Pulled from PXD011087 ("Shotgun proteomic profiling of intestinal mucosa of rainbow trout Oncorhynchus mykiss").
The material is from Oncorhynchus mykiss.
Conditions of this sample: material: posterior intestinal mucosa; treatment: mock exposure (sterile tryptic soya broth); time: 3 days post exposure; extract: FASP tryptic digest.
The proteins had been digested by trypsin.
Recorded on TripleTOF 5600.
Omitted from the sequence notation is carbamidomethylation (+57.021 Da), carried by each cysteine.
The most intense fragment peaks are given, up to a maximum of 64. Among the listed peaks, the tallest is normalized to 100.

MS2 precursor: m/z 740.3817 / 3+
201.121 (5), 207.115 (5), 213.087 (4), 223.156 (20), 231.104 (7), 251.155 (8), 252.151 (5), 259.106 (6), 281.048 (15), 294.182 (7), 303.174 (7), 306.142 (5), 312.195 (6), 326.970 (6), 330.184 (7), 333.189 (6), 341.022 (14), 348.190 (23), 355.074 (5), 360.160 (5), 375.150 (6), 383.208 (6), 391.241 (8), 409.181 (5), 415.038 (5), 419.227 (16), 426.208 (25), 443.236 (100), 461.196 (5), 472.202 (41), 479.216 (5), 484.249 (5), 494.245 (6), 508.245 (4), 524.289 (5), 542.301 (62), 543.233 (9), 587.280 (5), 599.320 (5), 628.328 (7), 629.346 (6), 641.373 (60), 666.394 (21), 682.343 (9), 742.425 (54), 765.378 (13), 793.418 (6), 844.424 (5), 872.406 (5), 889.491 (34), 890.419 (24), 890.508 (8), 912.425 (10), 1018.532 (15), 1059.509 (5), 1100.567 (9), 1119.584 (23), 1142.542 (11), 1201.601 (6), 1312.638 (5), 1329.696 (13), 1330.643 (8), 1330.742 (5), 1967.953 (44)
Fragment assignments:
| m/z | ion |
|---|---|
| 201.121 | int TV |
| 213.087 | int DP |
| 306.142 | int AYA |
| 330.184 | b3-H2O |
| 348.190 | b3 |
| 375.150 | int TTGD |
| 419.227 | b4 |
| 426.208 | y4-NH3 |
| 443.236 | y4 |
| 472.202 | int PTTGD |
| 479.216 | int TEFT |
| 542.301 | y5 |
| 599.320 | b6-H2O |
| 641.373 | y6 |
| 742.425 | y7 |
| 872.406 | b9-H2O |
| 889.491 | y8 |
| 890.419 | b9 |
| 1018.532 | y9 |
| 1100.567 | b11 |
| 1119.584 | y10 |
| 1201.601 | b12 |
| 1312.638 | b13-H2O |
| 1329.696 | y12 |
| 1330.643 | b13 |
Hits:
1. IAYAPTTGDPITEFTVVPGNR, confident
PTMs: none
Elemental formula: C100H155N25O32
Bond coverage: 10 of 20
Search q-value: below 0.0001
Measured neutral mass: 2218.123 Da
Residues whose order the peaks leave open: I1-Y3, P5-D9, P10-I11, P18-R21